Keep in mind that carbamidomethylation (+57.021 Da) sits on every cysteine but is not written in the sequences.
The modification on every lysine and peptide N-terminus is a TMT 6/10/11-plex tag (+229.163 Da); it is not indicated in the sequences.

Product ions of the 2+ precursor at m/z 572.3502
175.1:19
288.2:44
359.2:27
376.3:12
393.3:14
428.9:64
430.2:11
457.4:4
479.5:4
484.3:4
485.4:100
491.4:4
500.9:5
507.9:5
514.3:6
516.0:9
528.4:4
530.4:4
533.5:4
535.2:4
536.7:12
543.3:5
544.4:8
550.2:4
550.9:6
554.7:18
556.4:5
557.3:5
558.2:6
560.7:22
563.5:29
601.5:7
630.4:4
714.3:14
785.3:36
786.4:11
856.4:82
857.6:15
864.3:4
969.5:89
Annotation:
ion	m/z
y1	175.1
y2	288.2
y3 or b1	359.2
y6++ or b4++	393.3
b5++	428.9
b6++	485.4
parent-H2O++	563.5
y6 or b4	785.3
b5	856.4
b6	969.5
Assignment: ERRNAIR 20% or ERRNALR 20%
Precursor neutral mass: 1142.686 Da

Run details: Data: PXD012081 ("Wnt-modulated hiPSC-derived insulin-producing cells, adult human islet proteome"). Material from Homo sapiens was analysed. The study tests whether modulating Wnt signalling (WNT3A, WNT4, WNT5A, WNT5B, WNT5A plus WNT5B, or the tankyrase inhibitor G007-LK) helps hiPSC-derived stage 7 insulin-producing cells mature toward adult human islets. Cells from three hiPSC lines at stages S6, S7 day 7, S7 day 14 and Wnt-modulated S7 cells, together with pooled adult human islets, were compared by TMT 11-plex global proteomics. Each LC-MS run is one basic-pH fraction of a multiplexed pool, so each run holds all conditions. Sample conditions: run type: fraction series; material: hiPSC-derived pancreatic endocrine cells and adult pancreatic islets (mixed in TMT pool); extract: basic pH reversed-phase peptide fraction. The digesting enzyme was trypsin. Spectra were recorded on Orbitrap Fusion using CID fragmentation. The fragment scans are low resolution (about ±0.5 m/z).